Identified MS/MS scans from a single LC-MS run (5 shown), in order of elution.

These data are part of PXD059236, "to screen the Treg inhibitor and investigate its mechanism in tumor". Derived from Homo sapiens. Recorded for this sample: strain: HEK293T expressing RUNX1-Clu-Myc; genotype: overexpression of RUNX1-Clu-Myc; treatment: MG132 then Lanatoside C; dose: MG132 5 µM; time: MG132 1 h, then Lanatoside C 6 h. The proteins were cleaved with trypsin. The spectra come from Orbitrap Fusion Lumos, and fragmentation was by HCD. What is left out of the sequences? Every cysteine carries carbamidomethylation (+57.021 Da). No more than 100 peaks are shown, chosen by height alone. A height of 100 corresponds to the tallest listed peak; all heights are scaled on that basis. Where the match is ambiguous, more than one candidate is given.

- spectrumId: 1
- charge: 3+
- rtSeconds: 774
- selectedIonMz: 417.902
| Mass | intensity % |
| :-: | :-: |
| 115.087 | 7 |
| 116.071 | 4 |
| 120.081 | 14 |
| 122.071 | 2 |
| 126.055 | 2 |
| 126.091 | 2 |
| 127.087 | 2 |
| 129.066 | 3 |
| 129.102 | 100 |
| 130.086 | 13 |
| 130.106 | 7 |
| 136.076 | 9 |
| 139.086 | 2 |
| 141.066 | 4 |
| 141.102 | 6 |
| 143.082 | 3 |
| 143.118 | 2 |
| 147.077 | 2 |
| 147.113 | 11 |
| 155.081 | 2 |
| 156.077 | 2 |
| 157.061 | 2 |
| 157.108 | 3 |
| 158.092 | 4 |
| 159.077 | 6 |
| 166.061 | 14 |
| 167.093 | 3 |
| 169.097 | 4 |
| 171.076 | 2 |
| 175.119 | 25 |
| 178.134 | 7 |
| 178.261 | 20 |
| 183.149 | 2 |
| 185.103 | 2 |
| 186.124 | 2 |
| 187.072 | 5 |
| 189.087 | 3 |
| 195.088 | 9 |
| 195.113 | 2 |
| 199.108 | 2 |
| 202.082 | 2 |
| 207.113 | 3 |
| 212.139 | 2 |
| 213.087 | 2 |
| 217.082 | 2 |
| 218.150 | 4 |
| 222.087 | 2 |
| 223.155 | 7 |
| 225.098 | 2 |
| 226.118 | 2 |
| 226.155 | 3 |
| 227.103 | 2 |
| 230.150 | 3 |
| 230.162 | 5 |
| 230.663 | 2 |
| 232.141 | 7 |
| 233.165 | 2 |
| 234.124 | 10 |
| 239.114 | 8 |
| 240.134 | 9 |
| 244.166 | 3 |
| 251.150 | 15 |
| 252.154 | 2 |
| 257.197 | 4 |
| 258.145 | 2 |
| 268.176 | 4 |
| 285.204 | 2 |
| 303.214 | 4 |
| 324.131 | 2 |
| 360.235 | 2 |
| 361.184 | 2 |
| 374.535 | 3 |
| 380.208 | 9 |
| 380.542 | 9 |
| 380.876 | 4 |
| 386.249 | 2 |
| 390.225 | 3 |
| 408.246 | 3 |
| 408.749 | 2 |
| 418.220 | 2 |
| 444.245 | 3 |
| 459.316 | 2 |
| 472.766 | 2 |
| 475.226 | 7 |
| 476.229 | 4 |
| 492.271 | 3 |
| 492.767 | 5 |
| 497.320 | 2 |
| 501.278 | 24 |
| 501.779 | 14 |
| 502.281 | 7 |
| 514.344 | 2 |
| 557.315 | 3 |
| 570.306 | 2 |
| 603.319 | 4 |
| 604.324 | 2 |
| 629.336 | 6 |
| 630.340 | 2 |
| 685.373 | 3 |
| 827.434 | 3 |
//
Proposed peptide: LHGELQDRKR (confident, 99%)
From protein: Nucleolar RNA helicase 2 (DDX21, Q9NR30)
Protein's organism: Homo sapiens
Matched peaks: 157.108 y1-H2O; 158.092 y1-NH3; 175.119 y1; 223.155 a2; 230.162 y3^2; 230.663 y3^2 13C; 251.150 b2; 252.154 b2 13C; 285.204 y2-H2O; 303.214 y2; 380.208 y9^3; 380.542 y9^3 13C; 380.876 y9^3 13C2; 408.246 y6^2; 408.749 y6^2 13C; 459.316 y3; 472.766 y7^2; 492.271 y8-H2O^2; 492.767 y8-NH3^2; 501.278 y8^2; 501.779 y8^2 13C; 502.281 y8^2 13C2; 557.315 y4-NH3; 685.373 y5-NH3

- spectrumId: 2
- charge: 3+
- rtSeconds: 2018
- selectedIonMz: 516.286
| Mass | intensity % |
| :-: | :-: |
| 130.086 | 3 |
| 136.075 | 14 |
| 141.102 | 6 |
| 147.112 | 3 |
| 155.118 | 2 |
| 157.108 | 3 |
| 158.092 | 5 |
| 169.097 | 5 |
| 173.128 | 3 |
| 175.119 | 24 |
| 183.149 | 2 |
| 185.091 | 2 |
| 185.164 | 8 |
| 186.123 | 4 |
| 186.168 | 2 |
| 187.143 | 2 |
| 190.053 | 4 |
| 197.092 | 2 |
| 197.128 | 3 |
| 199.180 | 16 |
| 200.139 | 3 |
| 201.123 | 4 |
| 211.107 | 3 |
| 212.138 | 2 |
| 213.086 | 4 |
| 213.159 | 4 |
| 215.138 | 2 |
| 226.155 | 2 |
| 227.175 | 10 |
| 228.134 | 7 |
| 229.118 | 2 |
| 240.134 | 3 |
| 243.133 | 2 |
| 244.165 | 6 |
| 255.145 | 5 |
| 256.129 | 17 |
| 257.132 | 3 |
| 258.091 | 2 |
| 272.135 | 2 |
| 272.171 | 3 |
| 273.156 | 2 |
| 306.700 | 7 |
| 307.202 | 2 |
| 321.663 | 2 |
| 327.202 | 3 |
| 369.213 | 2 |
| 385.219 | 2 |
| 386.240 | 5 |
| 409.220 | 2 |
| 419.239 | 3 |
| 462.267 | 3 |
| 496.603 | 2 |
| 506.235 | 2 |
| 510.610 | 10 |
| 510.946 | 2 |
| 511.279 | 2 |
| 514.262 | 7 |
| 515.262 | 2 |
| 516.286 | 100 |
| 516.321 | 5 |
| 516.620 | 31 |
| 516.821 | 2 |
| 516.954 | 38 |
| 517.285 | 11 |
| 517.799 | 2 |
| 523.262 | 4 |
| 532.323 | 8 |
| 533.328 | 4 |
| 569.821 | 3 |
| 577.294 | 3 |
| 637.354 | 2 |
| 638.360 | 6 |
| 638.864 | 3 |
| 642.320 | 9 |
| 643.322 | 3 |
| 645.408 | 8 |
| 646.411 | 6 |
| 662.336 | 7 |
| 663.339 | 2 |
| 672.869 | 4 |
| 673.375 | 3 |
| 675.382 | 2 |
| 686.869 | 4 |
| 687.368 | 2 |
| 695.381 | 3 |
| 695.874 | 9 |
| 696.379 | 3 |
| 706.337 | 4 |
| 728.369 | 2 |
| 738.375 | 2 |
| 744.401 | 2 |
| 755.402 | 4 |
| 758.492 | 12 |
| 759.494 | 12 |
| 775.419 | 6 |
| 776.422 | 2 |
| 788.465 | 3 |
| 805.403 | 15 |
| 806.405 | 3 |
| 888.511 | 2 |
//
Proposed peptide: RDIEQIIRNYAR (confident, 99%)
From protein: NF-kappa-B-repressing factor (NKRF, O15226)
Protein's organism: Homo sapiens
Matched peaks: 136.075 imm. Y; 157.108 y1-H2O; 158.092 y1-NH3; 175.119 y1; 272.135 b2; 321.663 b5^2; 385.219 b3; 409.220 y3; 506.235 y4-NH3; 510.610 parent-NH3^3; 510.946 parent-NH3^3 13C; 511.279 parent-NH3^3 13C2; 514.262 b4; 515.262 b4 13C; 516.286 parent^3; 516.620 parent^3 13C; 516.954 parent^3 13C2; 517.285 parent^3 13C3; 523.262 y4; 569.821 b9^2; 638.360 y10^2; 638.864 y10^2 13C; 642.320 b5; 643.322 b5 13C; 662.336 y5-NH3; 663.339 y5-NH3 13C; 686.869 b11^2; 687.368 b11^2 13C; 695.874 y11^2; 696.379 y11^2 13C; 738.375 b6-NH3; 755.402 b6; 775.419 y6-NH3; 776.422 y6-NH3 13C; 888.511 y7-NH3

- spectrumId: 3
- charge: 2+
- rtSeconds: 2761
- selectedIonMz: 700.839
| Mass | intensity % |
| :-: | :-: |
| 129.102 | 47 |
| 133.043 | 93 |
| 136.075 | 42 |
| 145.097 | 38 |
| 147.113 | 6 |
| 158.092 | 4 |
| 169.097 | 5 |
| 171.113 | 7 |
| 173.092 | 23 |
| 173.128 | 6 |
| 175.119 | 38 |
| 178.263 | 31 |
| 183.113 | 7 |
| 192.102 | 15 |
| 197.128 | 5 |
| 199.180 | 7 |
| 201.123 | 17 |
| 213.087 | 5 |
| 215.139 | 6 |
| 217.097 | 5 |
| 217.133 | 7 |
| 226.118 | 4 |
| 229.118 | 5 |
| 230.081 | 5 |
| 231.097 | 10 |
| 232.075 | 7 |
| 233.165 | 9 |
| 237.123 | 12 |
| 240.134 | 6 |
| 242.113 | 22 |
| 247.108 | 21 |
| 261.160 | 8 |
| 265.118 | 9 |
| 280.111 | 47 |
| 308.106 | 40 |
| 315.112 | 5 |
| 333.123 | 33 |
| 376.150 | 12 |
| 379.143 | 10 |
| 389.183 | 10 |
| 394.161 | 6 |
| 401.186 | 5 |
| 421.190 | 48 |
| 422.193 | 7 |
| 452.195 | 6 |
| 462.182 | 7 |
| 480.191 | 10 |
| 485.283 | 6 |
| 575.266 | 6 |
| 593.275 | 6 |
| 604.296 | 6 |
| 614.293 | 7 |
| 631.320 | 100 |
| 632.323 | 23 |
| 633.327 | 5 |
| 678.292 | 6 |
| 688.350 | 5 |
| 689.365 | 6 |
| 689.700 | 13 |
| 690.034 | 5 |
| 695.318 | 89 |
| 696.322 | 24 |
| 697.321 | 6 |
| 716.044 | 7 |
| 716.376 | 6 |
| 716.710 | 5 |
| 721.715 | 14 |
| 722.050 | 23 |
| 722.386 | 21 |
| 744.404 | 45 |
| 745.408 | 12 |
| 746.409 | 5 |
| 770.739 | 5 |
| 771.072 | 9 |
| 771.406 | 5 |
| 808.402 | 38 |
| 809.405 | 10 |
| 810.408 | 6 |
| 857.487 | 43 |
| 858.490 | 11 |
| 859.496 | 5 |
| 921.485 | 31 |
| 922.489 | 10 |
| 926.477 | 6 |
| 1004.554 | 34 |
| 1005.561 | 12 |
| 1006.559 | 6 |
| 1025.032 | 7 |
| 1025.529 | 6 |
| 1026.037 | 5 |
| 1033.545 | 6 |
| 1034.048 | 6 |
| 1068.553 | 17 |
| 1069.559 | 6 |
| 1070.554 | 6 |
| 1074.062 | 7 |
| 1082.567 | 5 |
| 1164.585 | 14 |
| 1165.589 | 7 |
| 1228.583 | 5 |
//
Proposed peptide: TACFLLPM(ox)FER (confident, 99%)
From protein: ATP-dependent RNA helicase DDX54 (DDX54, Q8TDD1)
Protein's organism: Homo sapiens
Matched peaks: 133.043 imm. C(cam); 145.097 a2; 158.092 y1-NH3; 173.092 b2; 175.119 y1; 315.112 b3-H2O; 333.123 b3; 379.143 int. ACF; 421.190 int. CFL; 422.193 int. CFL 13C; 452.195 a4; 462.182 b4-H2O; 480.191 b4; 575.266 b5-H2O; 593.275 b5; 631.320 y5-CH4SO; 632.323 y5-CH4SO 13C; 633.327 y5-CH4SO 13C2; 678.292 y5-NH3; 688.350 b6-H2O; 695.318 y5; 696.322 y5 13C; 697.321 y5 13C2; 744.404 y6-CH4SO; 745.408 y6-CH4SO 13C; 746.409 y6-CH4SO 13C2; 808.402 y6; 809.405 y6 13C; 810.408 y6 13C2; 857.487 y7-CH4SO; 858.490 y7-CH4SO 13C; 859.496 y7-CH4SO 13C2; 921.485 y7; 922.489 y7 13C; 1004.554 y8-CH4SO; 1005.561 y8-CH4SO 13C; 1006.559 y8-CH4SO 13C2; 1068.553 y8; 1069.559 y8 13C; 1070.554 y8 13C2; 1164.585 y9-CH4SO; 1165.589 y9-CH4SO 13C; 1228.583 y9

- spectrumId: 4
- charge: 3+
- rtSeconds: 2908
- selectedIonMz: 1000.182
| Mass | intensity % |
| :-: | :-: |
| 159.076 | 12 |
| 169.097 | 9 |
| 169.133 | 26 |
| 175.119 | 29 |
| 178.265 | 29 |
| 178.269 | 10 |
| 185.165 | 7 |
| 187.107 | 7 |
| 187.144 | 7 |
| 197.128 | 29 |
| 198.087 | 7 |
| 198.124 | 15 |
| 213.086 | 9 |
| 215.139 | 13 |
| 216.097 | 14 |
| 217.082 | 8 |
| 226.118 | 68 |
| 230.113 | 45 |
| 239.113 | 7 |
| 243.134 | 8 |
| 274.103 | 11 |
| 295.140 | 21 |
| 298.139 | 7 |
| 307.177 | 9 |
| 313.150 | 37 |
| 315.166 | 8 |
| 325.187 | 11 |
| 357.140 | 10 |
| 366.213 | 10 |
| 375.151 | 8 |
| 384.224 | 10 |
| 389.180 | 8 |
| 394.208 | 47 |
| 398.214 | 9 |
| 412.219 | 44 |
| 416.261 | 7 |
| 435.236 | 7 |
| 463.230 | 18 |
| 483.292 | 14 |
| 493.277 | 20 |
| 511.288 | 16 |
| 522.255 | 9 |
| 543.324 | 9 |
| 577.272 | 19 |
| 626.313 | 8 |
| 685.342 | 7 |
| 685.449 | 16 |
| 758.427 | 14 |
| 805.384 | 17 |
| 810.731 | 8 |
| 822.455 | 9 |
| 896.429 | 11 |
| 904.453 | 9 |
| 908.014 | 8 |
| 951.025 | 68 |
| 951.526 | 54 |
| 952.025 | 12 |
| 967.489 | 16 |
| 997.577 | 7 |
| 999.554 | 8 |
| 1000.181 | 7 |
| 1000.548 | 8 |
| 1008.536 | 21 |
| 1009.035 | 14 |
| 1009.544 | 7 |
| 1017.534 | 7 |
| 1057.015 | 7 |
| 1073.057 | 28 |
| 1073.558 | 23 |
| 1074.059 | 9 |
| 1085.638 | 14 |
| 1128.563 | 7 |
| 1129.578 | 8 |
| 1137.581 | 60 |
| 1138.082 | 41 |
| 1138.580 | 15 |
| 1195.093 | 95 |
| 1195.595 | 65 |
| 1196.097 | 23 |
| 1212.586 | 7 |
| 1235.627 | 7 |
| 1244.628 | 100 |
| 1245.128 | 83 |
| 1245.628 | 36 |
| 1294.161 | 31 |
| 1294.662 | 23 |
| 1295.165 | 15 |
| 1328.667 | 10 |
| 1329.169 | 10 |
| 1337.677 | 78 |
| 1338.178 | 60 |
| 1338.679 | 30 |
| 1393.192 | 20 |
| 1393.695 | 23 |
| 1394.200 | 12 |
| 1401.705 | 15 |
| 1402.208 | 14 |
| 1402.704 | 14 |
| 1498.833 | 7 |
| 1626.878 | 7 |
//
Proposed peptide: VPQSVVDEEDSGLQSTLEASLELRGLAR (confident, 99%)
From protein: ATP-dependent RNA helicase DDX54 (DDX54, Q8TDD1)
Protein's organism: Homo sapiens
Matched peaks: 159.076 int. AS; 169.097 int. SV-H2O; 169.133 a2; 175.119 y1; 187.107 int. SV; 187.144 int. TL-CO; 197.128 b2; 198.087 int. QS-H2O; 198.124 int. PQ-CO; 215.139 int. TL; 216.097 int. QS; 226.118 int. PQ; 243.134 int. LE; 295.140 int. PQS-H2O; 307.177 b3-H2O; 313.150 int. PQS; 315.166 int. QSV; 325.187 b3; 384.224 a4; 394.208 b4-H2O; 412.219 b4; 416.261 y4; 483.292 a5; 493.277 b5-H2O; 511.288 b5; 543.324 y10^2; 626.313 int. PQSVVD; 685.449 y6; 758.427 y14^2; 822.455 y15^2; 951.025 y18^2; 951.526 y18^2 13C; 952.025 y18^2 13C2; 997.577 y9-NH3; 1000.181 parent^3; 1008.536 y19^2; 1009.035 y19^2 13C; 1009.544 y19^2 13C2; 1073.057 y20^2; 1073.558 y20^2 13C; 1074.059 y20^2 13C2; 1085.638 y10; 1137.581 y21^2; 1138.082 y21^2 13C; 1138.580 y21^2 13C2; 1195.093 y22^2; 1195.595 y22^2 13C; 1196.097 y22^2 13C2; 1235.627 y23-H2O^2; 1244.628 y23^2; 1245.128 y23^2 13C; 1245.628 y23^2 13C2; 1294.161 y24^2; 1294.662 y24^2 13C; 1295.165 y24^2 13C2; 1328.667 y25-H2O^2; 1329.169 y25-H2O^2 13C; 1337.677 y25^2; 1338.178 y25^2 13C; 1338.679 y25^2 13C2; 1393.192 y26-NH3^2; 1393.695 y26-NH3^2 13C; 1394.200 y26-NH3^2 13C2; 1401.705 y26^2; 1402.208 y26^2 13C; 1402.704 y26^2 13C2; 1498.833 y14-NH3; 1626.878 y15-NH3

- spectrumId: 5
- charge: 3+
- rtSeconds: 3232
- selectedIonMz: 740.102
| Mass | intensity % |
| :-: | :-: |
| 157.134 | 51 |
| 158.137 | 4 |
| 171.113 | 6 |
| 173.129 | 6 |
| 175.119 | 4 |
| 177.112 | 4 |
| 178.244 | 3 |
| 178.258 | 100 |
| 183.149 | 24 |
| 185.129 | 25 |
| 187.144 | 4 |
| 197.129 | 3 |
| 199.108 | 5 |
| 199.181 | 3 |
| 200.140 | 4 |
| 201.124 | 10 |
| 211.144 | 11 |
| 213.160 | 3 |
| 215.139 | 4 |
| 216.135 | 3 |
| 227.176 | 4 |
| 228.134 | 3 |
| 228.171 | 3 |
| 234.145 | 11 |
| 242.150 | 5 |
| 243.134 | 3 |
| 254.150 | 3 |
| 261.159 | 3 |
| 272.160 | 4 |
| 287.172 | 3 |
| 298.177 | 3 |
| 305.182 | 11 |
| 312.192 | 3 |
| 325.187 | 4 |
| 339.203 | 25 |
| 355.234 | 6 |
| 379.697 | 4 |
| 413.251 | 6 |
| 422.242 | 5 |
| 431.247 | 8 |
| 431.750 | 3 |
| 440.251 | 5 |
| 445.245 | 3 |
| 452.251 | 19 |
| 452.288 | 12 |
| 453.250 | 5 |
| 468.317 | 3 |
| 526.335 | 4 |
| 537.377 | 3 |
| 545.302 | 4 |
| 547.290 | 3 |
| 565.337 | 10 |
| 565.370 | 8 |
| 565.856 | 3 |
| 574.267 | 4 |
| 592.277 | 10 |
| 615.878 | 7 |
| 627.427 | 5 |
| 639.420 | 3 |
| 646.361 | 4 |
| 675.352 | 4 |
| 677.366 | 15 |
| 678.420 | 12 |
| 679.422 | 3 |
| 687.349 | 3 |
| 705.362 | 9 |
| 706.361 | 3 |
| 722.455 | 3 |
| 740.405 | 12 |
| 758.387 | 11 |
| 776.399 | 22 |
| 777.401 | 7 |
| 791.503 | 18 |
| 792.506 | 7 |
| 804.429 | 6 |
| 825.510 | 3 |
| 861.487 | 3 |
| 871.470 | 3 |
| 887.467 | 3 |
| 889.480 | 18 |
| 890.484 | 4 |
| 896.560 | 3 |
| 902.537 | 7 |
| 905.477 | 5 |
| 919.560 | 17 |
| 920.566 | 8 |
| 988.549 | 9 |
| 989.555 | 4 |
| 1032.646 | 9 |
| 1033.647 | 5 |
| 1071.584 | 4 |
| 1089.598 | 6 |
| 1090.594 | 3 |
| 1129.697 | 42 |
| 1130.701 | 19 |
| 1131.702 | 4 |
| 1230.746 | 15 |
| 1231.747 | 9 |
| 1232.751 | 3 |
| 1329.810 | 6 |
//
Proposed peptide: AISAKGM(ox)TLVTPLQLLLFASK (confident, 99%)
From protein: ATP-dependent RNA helicase A (DHX9, Q08211)
Protein's organism: Homo sapiens
Matched peaks: 157.134 a2; 158.137 a2 13C; 171.113 int. TP-CO; 173.129 int. IS-CO; 183.149 int. PL-CO; 185.129 b2; 187.144 int. TL-CO; 197.129 int. TL-H2O; 199.108 int. TP; 199.181 int. LL-CO; 200.140 int. AK; 201.124 int. IS; 211.144 int. PL; 213.160 int. LV; 215.139 int. TL; 216.135 y2-H2O; 227.176 int. LL; 234.145 y2; 242.150 int. LQ; 254.150 b3-H2O; 261.159 int. LF; 272.160 b3; 287.172 y3-H2O; 298.177 int. VTP; 305.182 y3; 312.192 int. TPL; 325.187 b4-H2O; 339.203 int. PLQ; 355.234 int. LQL; 379.697 b8-H2O^2; 440.251 int. TPLQ; 445.245 b9^2; 452.251 y4; 452.288 int. PLQL; 453.250 y4 13C; 468.317 int. LQLL; 545.302 b11^2; 565.337 y5; 565.370 int. PLQLL; 615.878 y11^2; 675.352 b7; 678.420 y6; 679.422 y6 13C; 758.387 b8-H2O; 776.399 b8; 777.401 b8 13C; 791.503 y7; 792.506 y7 13C; 861.487 a9; 871.470 b9-H2O; 889.480 b9; 890.484 b9 13C; 902.537 y8-NH3; 919.560 y8; 920.566 y8 13C; 988.549 b10; 989.555 b10 13C; 1032.646 y9; 1033.647 y9 13C; 1071.584 b11-H2O; 1089.598 b11; 1090.594 b11 13C; 1129.697 y10; 1130.701 y10 13C; 1131.702 y10 13C2; 1230.746 y11; 1231.747 y11 13C; 1232.751 y11 13C2; 1329.810 y12